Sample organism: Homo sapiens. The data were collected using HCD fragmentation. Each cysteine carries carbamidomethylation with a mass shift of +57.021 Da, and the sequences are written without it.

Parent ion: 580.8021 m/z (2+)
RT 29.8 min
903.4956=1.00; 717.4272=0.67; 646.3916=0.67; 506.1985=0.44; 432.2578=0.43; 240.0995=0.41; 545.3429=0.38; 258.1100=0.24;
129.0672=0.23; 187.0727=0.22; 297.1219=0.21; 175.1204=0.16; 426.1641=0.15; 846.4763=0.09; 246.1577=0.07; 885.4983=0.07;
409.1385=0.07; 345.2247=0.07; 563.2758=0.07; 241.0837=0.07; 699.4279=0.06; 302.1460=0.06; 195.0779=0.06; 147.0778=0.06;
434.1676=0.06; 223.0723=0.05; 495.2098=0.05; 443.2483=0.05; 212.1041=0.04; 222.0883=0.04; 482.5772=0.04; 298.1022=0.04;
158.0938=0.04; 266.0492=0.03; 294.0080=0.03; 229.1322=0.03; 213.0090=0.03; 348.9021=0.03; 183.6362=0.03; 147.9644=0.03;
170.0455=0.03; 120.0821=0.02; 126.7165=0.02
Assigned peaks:
y1-NH3	158.0938
y1	175.1204
int GE	187.0727
y2-NH3	229.1322
b2-H2O	240.0995
b2-NH3	241.0837
y2	246.1577
b2	258.1100
b3-H2O	297.1219
b3-NH3	298.1022
y3	345.2247
b4-H2O	426.1641
y4	432.2578
y9-H2O^2	443.2483
y5	545.3429
y6	646.3916
y7-H2O	699.4279
y7	717.4272
y8	846.4763
y9	903.4956
Peptide: EQGEATLSVAR, 0.99
Modifications: none; Calculated monoisotopic mass: 1159.5833 Da; Backbone bonds with an ion: 9 of 10; Neutral mass: 1159.590 Da; Stretches of unproven order: E1-Q2